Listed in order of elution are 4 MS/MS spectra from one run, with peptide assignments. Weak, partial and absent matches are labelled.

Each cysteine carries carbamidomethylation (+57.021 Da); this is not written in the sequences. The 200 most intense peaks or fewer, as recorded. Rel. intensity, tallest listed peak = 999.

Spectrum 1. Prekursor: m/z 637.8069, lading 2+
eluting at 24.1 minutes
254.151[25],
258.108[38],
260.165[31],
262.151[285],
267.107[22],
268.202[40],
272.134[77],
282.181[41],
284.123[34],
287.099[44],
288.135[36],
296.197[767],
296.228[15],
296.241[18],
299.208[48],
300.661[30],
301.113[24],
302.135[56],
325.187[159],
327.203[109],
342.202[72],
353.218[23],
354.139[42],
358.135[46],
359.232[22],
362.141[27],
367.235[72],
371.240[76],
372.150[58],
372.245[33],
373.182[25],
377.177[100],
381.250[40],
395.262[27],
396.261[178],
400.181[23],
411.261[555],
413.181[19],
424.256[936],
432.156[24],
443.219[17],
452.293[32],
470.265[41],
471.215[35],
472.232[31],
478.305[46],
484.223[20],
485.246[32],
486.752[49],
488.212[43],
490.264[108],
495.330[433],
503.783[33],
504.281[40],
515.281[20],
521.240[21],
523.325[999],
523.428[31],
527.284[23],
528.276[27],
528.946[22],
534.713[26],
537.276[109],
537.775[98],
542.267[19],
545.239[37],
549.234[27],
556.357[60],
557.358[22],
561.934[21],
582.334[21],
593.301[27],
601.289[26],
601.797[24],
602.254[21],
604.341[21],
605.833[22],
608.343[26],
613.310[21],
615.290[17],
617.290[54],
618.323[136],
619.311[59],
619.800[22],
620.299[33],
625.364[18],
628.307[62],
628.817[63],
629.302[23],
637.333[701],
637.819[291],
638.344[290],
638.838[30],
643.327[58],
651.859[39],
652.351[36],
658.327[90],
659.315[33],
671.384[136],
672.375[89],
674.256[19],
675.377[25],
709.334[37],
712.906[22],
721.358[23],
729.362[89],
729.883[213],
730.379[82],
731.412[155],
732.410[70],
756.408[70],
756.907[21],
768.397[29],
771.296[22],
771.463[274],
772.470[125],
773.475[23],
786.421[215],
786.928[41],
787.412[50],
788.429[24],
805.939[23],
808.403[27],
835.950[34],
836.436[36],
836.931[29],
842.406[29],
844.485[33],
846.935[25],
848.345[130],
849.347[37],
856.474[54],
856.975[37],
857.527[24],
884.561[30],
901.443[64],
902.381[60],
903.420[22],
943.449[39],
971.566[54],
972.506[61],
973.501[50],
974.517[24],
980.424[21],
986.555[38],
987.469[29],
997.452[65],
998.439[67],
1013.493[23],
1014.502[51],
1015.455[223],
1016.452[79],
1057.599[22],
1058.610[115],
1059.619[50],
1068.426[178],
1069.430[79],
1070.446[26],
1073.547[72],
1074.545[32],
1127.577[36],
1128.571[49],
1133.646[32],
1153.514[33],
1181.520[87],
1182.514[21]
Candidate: LLDQGMAGDNIGA [55%]
Precursor neutral mass: 1273.599 Da
Interpreted peaks: 260.17 -> y3, 617.29 -> y7, 342.20 -> b3, 470.27 -> b4, 527.28 -> b5, 658.33 -> b6, 729.36 -> b7, 1015.46 -> b10, 471.22 -> y5-H2O, 997.45 -> b10-H2O, 998.44 -> b10-NH3, 629.30 -> prec-NH3++, 1016.45 -> b10 M+1

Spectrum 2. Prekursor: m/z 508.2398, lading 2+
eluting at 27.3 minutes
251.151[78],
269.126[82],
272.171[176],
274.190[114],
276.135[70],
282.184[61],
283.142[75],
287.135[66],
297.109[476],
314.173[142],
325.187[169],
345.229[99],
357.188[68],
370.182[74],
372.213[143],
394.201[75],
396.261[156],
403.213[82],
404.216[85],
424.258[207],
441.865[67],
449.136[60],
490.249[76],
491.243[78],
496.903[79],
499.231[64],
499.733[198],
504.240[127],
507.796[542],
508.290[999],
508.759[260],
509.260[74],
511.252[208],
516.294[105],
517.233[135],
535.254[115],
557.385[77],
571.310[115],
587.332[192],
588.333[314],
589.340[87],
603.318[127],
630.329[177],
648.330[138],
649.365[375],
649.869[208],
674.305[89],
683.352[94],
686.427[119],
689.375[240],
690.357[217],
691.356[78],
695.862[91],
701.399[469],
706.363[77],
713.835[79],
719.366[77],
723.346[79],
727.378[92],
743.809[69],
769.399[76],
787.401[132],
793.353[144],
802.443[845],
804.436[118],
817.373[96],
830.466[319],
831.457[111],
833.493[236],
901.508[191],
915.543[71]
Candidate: TGGATFLAYD [65%]
Precursor neutral mass: 1014.465 Da
Interpreted peaks: 297.11 -> y2, 287.14 -> b4, 535.25 -> b6, 648.33 -> b7, 719.37 -> b8, 269.13 -> b4-H2O, 517.23 -> b6-H2O, 630.33 -> b7-H2O, 499.23 -> prec-H2O++, 499.73 -> prec-NH3++

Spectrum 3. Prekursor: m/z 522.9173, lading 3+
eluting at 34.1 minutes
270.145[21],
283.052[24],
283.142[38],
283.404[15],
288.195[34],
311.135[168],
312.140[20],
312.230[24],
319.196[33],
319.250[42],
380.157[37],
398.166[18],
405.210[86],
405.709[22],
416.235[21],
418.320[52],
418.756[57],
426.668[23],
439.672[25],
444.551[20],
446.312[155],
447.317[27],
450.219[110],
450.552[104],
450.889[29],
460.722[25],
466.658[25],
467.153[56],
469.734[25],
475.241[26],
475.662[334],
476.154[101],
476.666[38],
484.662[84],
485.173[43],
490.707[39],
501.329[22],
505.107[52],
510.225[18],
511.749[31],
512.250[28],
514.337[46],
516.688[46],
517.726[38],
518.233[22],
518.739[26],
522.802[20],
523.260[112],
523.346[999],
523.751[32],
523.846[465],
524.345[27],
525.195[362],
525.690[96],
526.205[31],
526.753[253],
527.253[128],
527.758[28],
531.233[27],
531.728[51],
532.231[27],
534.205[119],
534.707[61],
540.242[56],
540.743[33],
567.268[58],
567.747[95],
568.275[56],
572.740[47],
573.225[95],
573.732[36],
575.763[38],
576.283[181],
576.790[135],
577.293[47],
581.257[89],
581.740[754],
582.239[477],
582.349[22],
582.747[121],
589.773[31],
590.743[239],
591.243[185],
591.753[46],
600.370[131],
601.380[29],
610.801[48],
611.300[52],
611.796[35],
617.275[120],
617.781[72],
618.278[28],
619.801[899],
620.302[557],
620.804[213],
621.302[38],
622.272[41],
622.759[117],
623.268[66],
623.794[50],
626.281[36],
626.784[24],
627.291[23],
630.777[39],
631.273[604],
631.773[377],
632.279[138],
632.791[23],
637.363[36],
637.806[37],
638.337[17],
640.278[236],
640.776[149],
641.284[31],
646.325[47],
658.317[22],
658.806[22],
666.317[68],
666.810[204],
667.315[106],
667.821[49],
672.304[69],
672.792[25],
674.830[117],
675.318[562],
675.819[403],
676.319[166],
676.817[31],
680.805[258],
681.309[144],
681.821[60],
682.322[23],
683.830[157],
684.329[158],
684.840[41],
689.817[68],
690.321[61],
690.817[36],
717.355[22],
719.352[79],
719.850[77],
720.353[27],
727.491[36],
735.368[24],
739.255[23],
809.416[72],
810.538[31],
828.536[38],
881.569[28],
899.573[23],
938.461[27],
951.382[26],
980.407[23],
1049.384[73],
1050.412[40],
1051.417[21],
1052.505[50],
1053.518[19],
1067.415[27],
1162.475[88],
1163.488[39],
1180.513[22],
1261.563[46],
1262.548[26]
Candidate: EAQSVNEGDVLVVLG plus a potassium ion in place of a proton (+37.956 Da), site not determined [40%]
Precursor neutral mass: 1565.730 Da
Interpreted peaks: 288.20 -> y3, 809.42 -> y8, 938.46 -> y9, 1052.51 -> y10, 1067.42 -> b10, 1180.51 -> b11, 311.14 -> b3-H2O, 398.17 -> b4-H2O, 1049.38 -> b10-H2O, 1162.48 -> b11-H2O, 1261.56 -> b12-H2O, 1262.55 -> b12-NH3, 312.14 -> b3-H2O M+1, 1163.49 -> b11-H2O M+1

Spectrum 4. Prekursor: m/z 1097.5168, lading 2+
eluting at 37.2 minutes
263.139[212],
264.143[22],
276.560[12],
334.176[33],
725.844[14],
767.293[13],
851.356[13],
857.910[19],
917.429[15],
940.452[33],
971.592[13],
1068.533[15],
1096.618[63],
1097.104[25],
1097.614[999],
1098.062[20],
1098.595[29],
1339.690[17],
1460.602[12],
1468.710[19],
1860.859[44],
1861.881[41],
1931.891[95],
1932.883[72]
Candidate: LTDHLTCVGATGLEMGGFAPF [90%]
Theoretical neutral mass: 2193.0235 Da | Share of listed intensity explained: 29% | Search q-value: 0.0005 | Precursor neutral mass: 2193.019 Da
Interpreted peaks: 263.14 -> y2, 334.18 -> y3, 940.45 -> b8, 1468.71 -> b14, 1860.86 -> b18, 1931.89 -> b19, 725.84 -> b14-H2O++, 264.14 -> y2 M+1, 1932.88 -> b19 M+1

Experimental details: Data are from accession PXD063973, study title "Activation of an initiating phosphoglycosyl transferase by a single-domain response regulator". The sample analysed here came from Myxococcus xanthus DK 1622. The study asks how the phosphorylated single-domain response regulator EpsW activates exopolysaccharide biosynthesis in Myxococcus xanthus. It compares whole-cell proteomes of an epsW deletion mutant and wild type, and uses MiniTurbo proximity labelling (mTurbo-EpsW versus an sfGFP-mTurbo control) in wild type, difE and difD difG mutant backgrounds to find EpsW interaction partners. Conditions of this sample: strain: DK1622 background; material: cells. The sample was digested using trypsin. Measured on Orbitrap Exploris 480 (HCD).